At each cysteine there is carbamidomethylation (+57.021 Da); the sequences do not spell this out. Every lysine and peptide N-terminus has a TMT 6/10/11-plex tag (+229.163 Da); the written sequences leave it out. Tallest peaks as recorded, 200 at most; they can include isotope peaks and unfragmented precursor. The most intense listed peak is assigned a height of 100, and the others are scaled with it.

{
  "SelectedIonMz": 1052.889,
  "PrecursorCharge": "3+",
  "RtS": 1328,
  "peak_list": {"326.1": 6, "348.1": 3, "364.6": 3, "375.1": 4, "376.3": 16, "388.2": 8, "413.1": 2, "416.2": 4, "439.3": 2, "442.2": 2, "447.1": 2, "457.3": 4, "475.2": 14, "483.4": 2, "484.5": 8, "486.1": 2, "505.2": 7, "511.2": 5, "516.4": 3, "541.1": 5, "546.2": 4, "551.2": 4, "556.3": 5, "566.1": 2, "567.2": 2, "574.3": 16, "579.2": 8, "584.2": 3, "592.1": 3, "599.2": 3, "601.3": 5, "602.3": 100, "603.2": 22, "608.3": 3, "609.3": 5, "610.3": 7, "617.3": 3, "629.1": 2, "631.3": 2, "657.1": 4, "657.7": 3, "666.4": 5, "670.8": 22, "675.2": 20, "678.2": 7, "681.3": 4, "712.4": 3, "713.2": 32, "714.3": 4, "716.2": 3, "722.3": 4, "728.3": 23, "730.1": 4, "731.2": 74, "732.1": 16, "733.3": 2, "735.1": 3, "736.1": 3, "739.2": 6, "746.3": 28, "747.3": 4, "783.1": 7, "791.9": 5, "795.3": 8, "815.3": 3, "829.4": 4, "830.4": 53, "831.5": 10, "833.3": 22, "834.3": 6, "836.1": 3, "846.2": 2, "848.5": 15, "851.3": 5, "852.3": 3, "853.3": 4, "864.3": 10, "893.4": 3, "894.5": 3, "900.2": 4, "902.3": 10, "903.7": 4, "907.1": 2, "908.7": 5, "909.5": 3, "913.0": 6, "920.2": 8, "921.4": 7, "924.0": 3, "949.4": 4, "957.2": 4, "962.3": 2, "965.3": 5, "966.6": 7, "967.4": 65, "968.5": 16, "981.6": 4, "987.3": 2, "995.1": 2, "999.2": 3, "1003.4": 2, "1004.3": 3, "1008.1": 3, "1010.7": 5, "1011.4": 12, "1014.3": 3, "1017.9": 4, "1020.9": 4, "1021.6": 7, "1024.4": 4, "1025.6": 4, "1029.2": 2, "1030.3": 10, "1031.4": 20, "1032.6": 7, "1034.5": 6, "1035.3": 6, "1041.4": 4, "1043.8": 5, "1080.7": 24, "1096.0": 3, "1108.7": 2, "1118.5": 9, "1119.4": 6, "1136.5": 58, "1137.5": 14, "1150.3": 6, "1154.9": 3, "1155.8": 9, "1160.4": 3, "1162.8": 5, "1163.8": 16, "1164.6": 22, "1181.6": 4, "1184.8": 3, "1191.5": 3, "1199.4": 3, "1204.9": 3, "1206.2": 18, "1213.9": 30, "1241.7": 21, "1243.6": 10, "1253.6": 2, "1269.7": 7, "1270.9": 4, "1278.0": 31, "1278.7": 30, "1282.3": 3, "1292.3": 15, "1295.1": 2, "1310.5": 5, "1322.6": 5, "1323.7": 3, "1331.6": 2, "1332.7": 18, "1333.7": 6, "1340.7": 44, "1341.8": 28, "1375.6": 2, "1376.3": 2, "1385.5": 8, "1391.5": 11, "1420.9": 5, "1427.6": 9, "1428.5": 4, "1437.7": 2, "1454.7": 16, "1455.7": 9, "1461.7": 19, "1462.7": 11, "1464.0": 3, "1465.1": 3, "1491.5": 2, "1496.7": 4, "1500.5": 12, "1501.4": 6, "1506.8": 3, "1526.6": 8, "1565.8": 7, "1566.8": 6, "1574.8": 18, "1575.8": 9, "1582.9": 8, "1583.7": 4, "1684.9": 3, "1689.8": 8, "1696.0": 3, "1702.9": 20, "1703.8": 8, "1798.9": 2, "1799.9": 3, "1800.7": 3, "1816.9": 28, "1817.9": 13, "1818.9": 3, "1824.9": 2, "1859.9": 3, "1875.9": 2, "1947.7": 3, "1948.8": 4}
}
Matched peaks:
602.3  y3
731.2  y4 or b13++
967.4  y6
1136.5  b10
830.4  y5
1340.7  y9
713.2  y4-H2O
1278.0  b22++
1213.9  b21++
746.3  b6
1816.9  b16
1080.7  y7
728.3  b6-H2O or y10++
1164.6  b20++
670.8  y9++
833.3  b7
603.2  y3 isotope
1241.7  y20++
1031.4  b9-H2O
675.2  b5
1702.9  b15
1461.7  b13
1574.8  b14
1206.2  y19++
1332.7  b12
968.5  y6 isotope
574.3  b4
1454.7  y10
376.3  y1
1292.3  y21++
848.5  y12++
1137.5  b10 isotope
475.2  b3
1817.9  b16 isotope
1011.4  y15++
1462.7  b13 isotope
1391.5  b24++
902.3  b8-H2O
1243.6  y8
831.5  y5 isotope
1118.5  b10-H2O
1455.7  y10 isotope
1575.8  b14 isotope
484.5  y6++
920.2  b8
1582.9  y11
388.2  b2
1703.8  b15 isotope
1032.6  b9-H2O isotope
505.2  y2
1333.7  b12 isotope
1119.4  b10-H2O isotope
834.3  b7 isotope
747.3  b6 isotope
1583.7  y11 isotope
1696.0  y12
1824.9  y13
Top hit: SASVTASSESPVEIQNPYLHVEPEK
Reliability: confident, 99%
Mods: only the fixed ones
Chemical formula: C133[13C]8H224N32[15N]2O47
Theoretical neutral mass: 3155.6392 Da
Share of listed intensity explained: 63%
Bond coverage: 21 of 24
Organism: Homo sapiens
Order not fixed by the main ion series: S1-A2, E9-S10, P11-V12

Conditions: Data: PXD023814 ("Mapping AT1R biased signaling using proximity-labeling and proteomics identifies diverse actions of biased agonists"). The origin of the sample is Homo sapiens. Sample details: material: cells (streptavidin-enriched proximity-labeled proteins); genotype: doxycycline-inducible AT1R-APEX overexpression; extract: biotin-streptavidin enrichment; method: TMT multiplexed labeling, Orbitrap. Proteins were subjected to digestion with trypsin. Fragmentation: CID. Fragment masses are of low resolution, good to about 0.5 m/z.